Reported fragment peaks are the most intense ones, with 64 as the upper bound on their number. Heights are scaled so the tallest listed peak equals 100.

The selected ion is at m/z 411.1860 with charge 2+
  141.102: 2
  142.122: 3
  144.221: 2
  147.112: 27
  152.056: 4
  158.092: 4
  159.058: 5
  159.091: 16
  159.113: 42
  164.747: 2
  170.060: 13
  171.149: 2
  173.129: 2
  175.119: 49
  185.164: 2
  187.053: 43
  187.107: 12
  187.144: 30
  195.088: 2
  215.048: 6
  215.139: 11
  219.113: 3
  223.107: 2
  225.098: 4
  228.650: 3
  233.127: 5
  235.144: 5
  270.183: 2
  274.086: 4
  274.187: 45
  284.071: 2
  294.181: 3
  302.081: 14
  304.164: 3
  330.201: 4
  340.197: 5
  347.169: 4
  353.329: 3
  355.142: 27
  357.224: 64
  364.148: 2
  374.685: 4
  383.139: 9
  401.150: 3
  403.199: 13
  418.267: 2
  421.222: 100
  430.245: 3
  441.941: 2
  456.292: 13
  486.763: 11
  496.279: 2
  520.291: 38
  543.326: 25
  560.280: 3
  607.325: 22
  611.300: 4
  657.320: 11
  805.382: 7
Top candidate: C[Pyro-carbamidomethyl]ASVM[Oxidation]VR 0.70
Labelled peaks: {"y1-17": 158.092, "int(SV-28)": 159.113, "y1": 175.119, "a2": 187.053, "int(SV)": 187.107, "b2": 215.048, "a3": 274.086, "y2": 274.187, "b3-18": 284.071, "b3": 302.081, "y5^2": 304.164, "y3-64": 357.224, "b4-18": 383.139, "b4": 401.150, "y3": 421.222, "y4-64": 456.292, "y4": 520.291, "y5-64": 543.326, "y5": 607.325}

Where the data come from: The biological source of the sample is Caenorhabditis elegans. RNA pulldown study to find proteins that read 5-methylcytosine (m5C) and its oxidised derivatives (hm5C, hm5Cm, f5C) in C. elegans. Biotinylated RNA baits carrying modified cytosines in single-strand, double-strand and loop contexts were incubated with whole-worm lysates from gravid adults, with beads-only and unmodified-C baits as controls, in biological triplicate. Protein cleavage by trypsin. Run on Q Exactive. Fragment m/z values are singly charged equivalents where a charge could be assigned, and as recorded otherwise.